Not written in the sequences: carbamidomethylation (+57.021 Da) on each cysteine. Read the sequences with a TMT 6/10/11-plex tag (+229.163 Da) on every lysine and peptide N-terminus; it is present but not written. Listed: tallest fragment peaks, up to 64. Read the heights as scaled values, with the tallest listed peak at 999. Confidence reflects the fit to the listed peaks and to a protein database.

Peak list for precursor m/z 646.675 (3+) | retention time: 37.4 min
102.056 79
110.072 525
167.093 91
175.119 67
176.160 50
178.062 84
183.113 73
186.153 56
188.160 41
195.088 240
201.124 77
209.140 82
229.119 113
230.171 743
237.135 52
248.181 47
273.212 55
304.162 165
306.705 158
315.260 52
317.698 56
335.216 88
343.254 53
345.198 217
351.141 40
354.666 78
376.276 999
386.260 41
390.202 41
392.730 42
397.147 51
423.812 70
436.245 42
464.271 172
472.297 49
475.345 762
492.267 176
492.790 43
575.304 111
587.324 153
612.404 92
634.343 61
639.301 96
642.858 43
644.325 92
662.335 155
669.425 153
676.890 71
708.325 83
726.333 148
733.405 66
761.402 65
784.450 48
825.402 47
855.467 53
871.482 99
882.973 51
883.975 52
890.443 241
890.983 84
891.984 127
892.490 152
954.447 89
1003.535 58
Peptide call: DFM(ox)SVELSDGHVK
Confidence: firm
Monoisotopic mass: 1936.9970 Da | Protein: Laminin subunit alpha-2 (Lama2, Q60675) | Protein positions: 2383-2395 | Taxon: Mus musculus
Peak annotations: 102.056 E immonium | 110.072 H immonium | 167.093 GH-CO internal | 183.113 LS-H2O internal | 195.088 GH internal | 201.124 LS internal | 209.140 HV-CO internal | 229.119 VE internal | 230.171 cleaved tag | 237.135 HV internal | 306.705 y3^2+ | 335.216 y4^2+ | 345.198 b1 | 376.276 y1 | 392.730 y5^2+ | 397.147 SDGH internal | 436.245 y6^2+ | 464.271 a2 | 475.345 y2 | 492.267 b2 | 492.790 y7^2+ | 575.304 b3-CH4SO | 612.404 y3 | 639.301 b3 | 662.335 b4-CH4SO | 669.425 y4 | 708.325 b4-H2O | 726.333 b4 | 761.402 b5-CH4SO | 784.450 y5 | 825.402 b5 | 871.482 y6 | 890.443 b6-CH4SO | 954.447 b6 | 1003.535 b7-CH4SO

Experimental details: The sample analysed here came from Mus musculus. Enzyme: trypsin. Fragmentation was carried out by HCD, with Q Exactive as the instrument.